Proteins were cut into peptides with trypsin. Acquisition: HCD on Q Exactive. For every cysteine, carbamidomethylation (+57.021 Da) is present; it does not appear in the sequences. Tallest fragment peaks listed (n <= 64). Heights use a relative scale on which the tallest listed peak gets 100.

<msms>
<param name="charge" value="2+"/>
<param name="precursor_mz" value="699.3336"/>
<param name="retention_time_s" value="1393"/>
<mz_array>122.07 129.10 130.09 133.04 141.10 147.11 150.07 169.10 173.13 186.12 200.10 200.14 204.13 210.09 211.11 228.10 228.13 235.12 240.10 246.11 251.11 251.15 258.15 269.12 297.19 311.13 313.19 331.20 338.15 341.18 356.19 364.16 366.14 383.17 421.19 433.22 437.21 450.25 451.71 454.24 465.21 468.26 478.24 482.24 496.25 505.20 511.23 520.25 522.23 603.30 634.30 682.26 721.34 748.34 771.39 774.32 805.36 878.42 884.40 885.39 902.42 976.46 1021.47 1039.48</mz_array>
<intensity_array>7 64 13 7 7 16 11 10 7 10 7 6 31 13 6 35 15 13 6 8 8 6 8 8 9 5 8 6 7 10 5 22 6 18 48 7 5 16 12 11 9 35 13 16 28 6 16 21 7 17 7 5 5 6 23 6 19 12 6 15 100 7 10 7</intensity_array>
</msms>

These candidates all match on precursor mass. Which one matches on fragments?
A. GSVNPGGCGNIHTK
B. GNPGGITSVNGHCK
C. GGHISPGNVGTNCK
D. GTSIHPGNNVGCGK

Option: D; peptide: GTSIHPGNNVGCGK. The counts of b and y ions that match are 1 for A, 6 for B, 3 for C and 14 for D.

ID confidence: 0.99
Fragment ions: y9 = 902.42 | y1-H2O = 129.10 | y4 = 421.19 | b3-H2O = 228.10 | a5 = 468.26 | y2 = 204.13 | b5 = 496.25 | y3 = 364.16 | y5 = 520.25 | y8 = 805.36 | PGNN internal = 383.17 | y1 = 147.11 | PGNNV internal = 482.24 | y9-NH3 = 885.39 | y1-NH3 = 130.09 | b5-H2O = 478.24 | HP internal = 235.12 | b9 = 878.42 | y9^2 = 451.71 | y2-H2O = 186.12 | b4-H2O = 341.18 | PGN internal = 269.12 | b3 = 246.11 | y10 = 1039.48 | y6 = 634.30 | imm(C(cam)) = 133.04 | y7 = 748.34 | IH internal = 251.15